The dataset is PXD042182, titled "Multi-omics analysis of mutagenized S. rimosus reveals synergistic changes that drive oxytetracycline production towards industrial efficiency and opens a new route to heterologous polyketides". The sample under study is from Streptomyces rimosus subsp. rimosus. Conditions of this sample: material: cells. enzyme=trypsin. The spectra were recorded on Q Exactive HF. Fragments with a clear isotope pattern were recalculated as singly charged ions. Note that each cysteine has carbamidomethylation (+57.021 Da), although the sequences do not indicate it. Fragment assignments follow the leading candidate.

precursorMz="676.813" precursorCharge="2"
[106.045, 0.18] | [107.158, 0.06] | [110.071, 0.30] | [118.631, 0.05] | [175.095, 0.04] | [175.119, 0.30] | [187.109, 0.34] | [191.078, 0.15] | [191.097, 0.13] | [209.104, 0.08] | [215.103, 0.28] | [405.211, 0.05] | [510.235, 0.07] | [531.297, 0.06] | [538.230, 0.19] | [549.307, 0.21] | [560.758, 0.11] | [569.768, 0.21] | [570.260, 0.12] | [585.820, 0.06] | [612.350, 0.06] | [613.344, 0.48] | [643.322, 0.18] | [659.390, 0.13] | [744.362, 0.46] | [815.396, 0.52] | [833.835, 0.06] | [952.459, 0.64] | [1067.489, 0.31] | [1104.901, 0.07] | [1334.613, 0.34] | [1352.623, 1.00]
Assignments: 175.12 [y1 +R] | 405.21 [y3 +TE] | 643.32 [y5 +HT] | 744.36 [y6 +T] | 815.40 [y7 +A] | 952.46 [y8 +H] | 1067.49 [y9 +D] | 569.77 [y10^2 +A] | 215.10 [b2 +DV] | 538.23 [b5 +ADH] | 560.76 [y10-18^2] | 187.11 [a2] | 510.24 [a5] | 1352.62 [precursor] | 209.10 [internal-HA] | 110.07 [immonium H]
Putative peptide: DVADHATHTTER, probability 0.99
Calculated monoisotopic mass: 1351.6117 Da | Intensity explained: 70% | Taxon: Streptomyces rimosus | Stretches of unproven order: D1-V2, H8-T9, T10-E11